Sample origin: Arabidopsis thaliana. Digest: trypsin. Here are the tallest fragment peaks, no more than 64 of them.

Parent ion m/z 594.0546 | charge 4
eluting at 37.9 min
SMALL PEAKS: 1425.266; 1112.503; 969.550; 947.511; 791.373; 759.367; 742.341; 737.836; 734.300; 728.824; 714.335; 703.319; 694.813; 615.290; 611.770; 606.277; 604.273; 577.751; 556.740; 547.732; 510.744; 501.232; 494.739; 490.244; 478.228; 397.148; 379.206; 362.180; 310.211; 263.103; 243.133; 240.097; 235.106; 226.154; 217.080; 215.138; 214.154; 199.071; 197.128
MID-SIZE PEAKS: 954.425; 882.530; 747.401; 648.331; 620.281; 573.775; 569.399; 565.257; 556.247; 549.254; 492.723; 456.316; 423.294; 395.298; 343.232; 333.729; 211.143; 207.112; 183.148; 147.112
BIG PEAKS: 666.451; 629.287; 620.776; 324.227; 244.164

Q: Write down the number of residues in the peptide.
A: Its length is 20 residues.

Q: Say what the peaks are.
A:
| m/z | ion |
|---|---|
| 147.112 | y1+ +K |
| 244.164 | y2+ +P |
| 343.232 | y3+ +V |
| 456.316 | y4+ +L |
| 569.399 | y5+ +I |
| 666.451 | y6+ +P |
| 333.729 | y6++ |
| 882.530 | y8+ +SE |
| 969.550 | y9+ +S |
| 379.206 | b3+ +QLH |
| 501.232 | b8++ |
| 565.257 | b9++ +Q |
| 629.287 | b10++ +Q |
| 226.154 | y2-H2O+ |
| 362.180 | b3-NH3+ |
| 556.247 | b9-H2O++ |
| 556.740 | b9-NH3++ |
| 620.281 | b10-H2O++ |
| 620.776 | b10-NH3++ |
| 214.154 | a2+ |
| 183.148 | int. PI-CO |
| 197.128 | int. VP |
| 199.071 | int. SE-H2O |
| 207.112 | int. FS-CO |
| 211.143 | int. PI |
| 217.080 | int. SE |
| 235.106 | int. FS |
| 310.211 | int. LVP |
| 324.227 | int. PIL |
| 423.294 | int. PILV |

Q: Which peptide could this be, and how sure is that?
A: QLHQDHNQQQFSSEPILVPK
Reliability: almost certain
Lower-ranked matches: -

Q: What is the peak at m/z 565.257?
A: Peak at m/z 565.257, assigned b9++: the first 9 residues (QLHQDHNQQ), charge 2+.

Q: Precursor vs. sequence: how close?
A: The error is +0.8 ppm, given a calculated m/z of 594.0541.

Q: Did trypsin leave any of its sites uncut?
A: No.

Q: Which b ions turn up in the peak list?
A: b3, b8, b9 and b10.